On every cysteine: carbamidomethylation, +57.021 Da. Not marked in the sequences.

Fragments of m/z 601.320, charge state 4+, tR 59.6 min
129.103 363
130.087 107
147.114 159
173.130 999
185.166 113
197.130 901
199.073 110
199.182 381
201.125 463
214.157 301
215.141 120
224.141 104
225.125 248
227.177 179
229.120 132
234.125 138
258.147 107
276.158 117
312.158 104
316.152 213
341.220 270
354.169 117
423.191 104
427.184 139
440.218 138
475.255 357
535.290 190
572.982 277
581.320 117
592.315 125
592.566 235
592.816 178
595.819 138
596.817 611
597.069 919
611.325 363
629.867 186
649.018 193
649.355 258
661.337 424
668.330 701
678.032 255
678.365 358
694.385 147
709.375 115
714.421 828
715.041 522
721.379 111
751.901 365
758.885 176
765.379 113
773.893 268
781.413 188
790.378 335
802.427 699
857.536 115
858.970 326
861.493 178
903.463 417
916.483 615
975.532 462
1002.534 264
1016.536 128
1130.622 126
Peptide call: QLESLDLTDEKKVLEWAQEK [0.99]
Modified residues: none
Intensity explained: 72%
Backbone bonds with an ion: 16 of 19
From protein: Protein FAM118B (FAM118B, Q9BPY3)
Protein's organism: Homo sapiens
Precursor neutral mass: 2401.251 Da
Stretches of unproven order: Q1-E3, A17-Q18
Marked peaks: y1 at 147.114, y2 at 276.158, y4 at 475.255, y5 at 661.337, y6 at 790.378, y7 at 903.463, y8 at 1002.534, y9 at 1130.622, y10++ at 629.867, y11++ at 694.385, y12++ at 751.901, y13++ at 802.427, y13+++ at 535.290, y14++ at 858.970, y14+++ at 572.982, y15++ at 916.483, y15+++ at 611.325, y16+++ at 649.018, y17++ at 1016.536, y17+++ at 678.032, b15+++ at 581.320, y1-H2O at 129.103, y1-NH3 at 130.087, y2-H2O at 258.147, b2-H2O at 224.141, b2-NH3 at 225.125, b3-NH3 at 354.169, b4-H2O at 440.218, b6-H2O at 668.330, b7-H2O at 781.413, a2 at 214.157, p-H2O++++ at 596.817, p-NH3++++ at 597.069, internal SL-CO at 173.130, internal LT-H2O at 197.130, internal SL at 201.125, internal LT at 215.141, internal LD at 229.120, internal SLD at 316.152, y16+++ M+1 at 649.355, y17+++ M+1 at 678.365

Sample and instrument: The origin of the sample is Homo sapiens. Proteolysis was carried out with trypsin. Acquired with HCD fragmentation.